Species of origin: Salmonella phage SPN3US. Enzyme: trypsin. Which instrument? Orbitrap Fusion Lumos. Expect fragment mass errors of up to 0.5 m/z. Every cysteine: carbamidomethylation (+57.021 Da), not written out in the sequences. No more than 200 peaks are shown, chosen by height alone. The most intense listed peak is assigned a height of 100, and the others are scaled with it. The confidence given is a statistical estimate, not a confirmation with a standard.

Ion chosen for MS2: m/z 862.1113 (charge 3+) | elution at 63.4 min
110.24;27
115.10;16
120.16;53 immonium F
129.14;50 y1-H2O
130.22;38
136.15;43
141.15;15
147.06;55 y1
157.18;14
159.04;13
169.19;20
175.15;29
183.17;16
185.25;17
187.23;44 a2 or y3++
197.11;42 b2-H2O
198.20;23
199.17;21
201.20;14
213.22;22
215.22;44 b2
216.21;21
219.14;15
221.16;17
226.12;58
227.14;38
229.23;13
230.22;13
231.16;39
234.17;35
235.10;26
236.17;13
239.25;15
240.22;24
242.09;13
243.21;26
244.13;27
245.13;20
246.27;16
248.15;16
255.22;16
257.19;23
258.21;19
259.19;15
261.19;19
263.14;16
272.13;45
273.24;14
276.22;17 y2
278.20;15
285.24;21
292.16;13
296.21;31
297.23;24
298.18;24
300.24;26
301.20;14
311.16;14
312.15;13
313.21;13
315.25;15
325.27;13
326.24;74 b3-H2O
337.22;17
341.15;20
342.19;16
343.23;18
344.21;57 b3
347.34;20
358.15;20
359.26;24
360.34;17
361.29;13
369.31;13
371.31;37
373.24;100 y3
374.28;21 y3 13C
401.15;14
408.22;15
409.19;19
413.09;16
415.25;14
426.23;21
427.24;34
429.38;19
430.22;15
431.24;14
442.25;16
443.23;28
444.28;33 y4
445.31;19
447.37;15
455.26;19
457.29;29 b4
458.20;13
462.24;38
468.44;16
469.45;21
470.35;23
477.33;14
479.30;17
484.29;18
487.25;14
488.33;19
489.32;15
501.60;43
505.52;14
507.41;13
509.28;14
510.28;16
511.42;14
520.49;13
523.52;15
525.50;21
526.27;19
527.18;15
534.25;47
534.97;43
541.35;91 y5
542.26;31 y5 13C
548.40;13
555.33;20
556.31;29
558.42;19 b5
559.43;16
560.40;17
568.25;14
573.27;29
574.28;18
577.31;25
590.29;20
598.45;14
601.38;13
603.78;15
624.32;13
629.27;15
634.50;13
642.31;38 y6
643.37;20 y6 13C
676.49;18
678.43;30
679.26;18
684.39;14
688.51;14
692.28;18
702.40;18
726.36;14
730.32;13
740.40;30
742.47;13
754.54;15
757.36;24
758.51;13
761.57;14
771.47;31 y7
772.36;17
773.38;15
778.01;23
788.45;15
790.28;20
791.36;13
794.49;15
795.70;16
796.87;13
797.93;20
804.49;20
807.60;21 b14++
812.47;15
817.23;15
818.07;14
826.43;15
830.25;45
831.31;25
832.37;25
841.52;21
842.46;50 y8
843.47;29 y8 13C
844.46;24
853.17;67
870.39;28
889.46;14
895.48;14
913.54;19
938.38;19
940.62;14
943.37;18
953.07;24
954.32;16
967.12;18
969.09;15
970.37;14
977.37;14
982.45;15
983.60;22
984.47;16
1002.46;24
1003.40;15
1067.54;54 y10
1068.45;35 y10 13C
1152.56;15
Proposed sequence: ITELTEQKPEVTFPQAETPAPEK selected as M+1, 90%
Precursor neutral mass: 2583.312 Da (M+1 peak)